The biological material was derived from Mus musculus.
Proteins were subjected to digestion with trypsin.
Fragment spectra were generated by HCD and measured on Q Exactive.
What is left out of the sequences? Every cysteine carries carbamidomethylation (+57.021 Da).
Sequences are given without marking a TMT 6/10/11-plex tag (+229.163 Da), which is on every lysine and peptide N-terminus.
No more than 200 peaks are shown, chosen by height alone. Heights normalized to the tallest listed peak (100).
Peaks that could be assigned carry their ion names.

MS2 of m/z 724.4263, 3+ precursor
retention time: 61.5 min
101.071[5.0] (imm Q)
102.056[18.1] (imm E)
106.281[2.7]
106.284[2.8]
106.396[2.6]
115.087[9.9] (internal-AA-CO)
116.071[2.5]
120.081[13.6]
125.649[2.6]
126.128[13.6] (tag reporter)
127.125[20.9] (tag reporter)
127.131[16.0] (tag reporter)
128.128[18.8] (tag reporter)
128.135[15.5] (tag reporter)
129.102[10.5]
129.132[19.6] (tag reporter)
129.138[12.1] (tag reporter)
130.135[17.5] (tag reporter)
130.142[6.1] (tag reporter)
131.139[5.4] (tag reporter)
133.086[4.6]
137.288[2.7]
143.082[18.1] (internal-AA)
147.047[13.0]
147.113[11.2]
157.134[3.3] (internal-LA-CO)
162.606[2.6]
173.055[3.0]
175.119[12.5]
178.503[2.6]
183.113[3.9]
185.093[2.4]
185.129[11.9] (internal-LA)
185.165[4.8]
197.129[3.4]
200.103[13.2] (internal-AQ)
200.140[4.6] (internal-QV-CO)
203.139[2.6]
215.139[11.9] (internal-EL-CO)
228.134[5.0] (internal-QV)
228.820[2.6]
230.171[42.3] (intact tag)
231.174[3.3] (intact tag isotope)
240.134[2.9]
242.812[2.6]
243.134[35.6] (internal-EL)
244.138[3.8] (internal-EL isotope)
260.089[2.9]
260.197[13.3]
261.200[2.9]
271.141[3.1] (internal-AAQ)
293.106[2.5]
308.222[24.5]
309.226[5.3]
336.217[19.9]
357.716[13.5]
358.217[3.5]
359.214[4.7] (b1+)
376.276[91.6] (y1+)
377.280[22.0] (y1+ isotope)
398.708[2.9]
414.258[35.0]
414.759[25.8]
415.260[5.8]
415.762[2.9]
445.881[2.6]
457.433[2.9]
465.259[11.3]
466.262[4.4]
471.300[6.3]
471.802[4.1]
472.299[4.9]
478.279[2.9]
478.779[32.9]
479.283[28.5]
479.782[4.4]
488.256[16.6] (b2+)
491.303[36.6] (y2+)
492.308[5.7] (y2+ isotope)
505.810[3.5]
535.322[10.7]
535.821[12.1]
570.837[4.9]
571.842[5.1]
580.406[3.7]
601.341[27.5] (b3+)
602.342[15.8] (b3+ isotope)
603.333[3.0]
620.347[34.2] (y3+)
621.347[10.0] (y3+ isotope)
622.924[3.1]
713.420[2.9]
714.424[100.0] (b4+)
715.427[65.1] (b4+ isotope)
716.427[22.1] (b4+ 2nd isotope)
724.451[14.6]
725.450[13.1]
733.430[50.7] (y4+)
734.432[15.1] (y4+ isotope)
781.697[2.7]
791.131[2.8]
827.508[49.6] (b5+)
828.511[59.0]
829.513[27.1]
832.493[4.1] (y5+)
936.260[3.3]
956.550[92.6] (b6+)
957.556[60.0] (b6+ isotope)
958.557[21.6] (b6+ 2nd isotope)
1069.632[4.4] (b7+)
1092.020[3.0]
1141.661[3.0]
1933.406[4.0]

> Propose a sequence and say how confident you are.
EELILELAAQVLEDK
Match confidence: confident, 99%
Alternatives: none in contention